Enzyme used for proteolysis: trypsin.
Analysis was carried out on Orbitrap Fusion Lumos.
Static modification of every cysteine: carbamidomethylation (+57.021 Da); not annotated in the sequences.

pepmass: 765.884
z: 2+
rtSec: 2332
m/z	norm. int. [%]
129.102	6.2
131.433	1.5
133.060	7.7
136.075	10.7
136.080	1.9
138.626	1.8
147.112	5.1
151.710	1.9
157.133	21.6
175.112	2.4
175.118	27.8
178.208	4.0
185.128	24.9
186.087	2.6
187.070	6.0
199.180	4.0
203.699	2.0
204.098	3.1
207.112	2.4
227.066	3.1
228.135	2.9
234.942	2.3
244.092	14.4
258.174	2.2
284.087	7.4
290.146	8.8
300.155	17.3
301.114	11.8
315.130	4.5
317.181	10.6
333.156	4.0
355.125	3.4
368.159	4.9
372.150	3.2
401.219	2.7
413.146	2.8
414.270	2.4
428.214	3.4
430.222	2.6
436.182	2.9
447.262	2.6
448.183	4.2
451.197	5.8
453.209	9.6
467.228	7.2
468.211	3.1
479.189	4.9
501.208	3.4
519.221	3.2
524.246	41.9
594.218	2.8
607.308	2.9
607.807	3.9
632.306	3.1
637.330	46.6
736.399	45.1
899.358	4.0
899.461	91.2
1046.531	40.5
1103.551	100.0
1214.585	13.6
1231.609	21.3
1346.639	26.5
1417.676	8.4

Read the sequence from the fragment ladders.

For precursor m/z 765.884 and charge 2+: neutral mass 1529.753 Da.

y ions, from the C-terminus, starting at water plus a proton (19.018):
y1 175.118: +156.100 = R
y2 290.146: +115.028 = D
y3 453.209: +163.063 = Y
y4 524.246: +71.037 = A
y5 637.330: +113.084 = L/I
y6 736.399: +99.069 = V
y7 899.461: +163.062 = Y
y8 1046.531: +147.070 = F
y9 1103.551: +57.020 = G
y10 1231.609: +128.058 = Q
y11 1346.639: +115.030 = D
y12 1417.676: +71.037 = A
What remains between the final y ion and the whole peptide (MH+)? 113.08 = L/I

Reading the b ions from the N-terminus, with a proton (1.007) as the start:
b2 185.128: +184.121 = a mass that would fit A + L/I
b3 300.155: +115.027 = D
b4 428.214: +128.059 = Q
b6 632.306: +204.092 = a mass that would fit F + G

The matched peptide reads LADQGFYVIAYDR and has a calculated mass of 1529.751 Da. The steps do not tell L from I, so the letters chosen there are not shown by the ladders.

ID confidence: high, 99%
What each peak is: 175.12 (y1 +R), 290.15 (y2 +D), 453.21 (y3 +Y), 524.25 (y4 +A), 637.33 (y5 +I), 736.40 (y6 +V), 899.46 (y7 +Y), 1046.53 (y8 +F), 1103.55 (y9 +G), 1231.61 (y10 +Q), 1346.64 (y11 +D), 1417.68 (y12 +A), 185.13 (b2 +LA), 300.16 (b3 +D), 428.21 (b4 +Q), 632.31 (b6 +GF), 436.18 (y3-NH3), 1214.59 (y10-NH3), 607.31 (y10-H2O(2+)), 467.23 (b5-H2O), 468.21 (b5-NH3), 157.13 (a2), 186.09 (int(QG)), 187.07 (int(AD)), 244.09 (int(DQ)), 301.11 (int(DQG)), 315.13 (int(ADQ)), 333.16 (int(QGF)), 368.16 (int(GFY)), 372.15 (int(ADQG)), 447.26 (int(YVIA)), 448.18 (int(DQGF)), 136.08 (imm(Y)), 607.81 (y10-H2O(2+) isotope)